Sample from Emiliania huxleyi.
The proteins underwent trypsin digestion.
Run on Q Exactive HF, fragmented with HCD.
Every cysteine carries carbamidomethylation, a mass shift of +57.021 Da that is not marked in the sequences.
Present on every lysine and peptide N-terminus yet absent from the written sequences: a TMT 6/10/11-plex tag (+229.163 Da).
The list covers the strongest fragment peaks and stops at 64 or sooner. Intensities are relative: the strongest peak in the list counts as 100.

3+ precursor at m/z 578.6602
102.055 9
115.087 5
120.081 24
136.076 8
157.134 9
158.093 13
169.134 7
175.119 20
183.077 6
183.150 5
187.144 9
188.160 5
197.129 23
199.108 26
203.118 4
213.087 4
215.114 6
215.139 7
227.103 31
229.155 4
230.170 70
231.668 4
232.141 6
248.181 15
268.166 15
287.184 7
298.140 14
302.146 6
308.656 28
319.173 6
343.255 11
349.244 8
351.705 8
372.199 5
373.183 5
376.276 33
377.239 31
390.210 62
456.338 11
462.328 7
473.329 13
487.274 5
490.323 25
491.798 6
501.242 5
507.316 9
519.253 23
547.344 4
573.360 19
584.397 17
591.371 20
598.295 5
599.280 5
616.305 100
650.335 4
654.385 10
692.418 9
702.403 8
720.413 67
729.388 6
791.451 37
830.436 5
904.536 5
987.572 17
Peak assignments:
102.055	imm. E
120.081	imm. F
158.093	y1-NH3
175.119	y1
187.144	int. IT-CO
197.129	int. IT-H2O
199.108	int. PE-CO
215.114	y2-NH3
215.139	int. IT
227.103	int. PE
230.170	whole tag
232.141	y2
298.140	int. PEA
302.146	y3-NH3
308.656	y6^2
319.173	y3
349.244	a1
372.199	y4-H2O
373.183	y4-NH3
377.239	b1
390.210	y4
462.328	a2
490.323	b2
501.242	y5-H2O
519.253	y5
573.360	b3-H2O
591.371	b3
598.295	y6-H2O
599.280	y6-NH3
616.305	y6
692.418	a4
702.403	b4-H2O
720.413	b4
729.388	y7
791.451	b5
830.436	y8
904.536	b6
987.572	b7-H2O
Likeliest peptide: FITEALTLPEASGR
Probability: 0.99
Modified residues: only the fixed ones
Formula: C75[13C]4H129N18[15N]O24
Calculated monoisotopic mass: 1732.9562 Da
Precursor error: +1.5 ppm
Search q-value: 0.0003
Source protein: NAD(P)-binding domain-containing protein (EMIHUDRAFT_433662, R1DSY9)
Species: Emiliania huxleyi
Neutral mass: 1732.959 Da
Order not shown by the fragments: none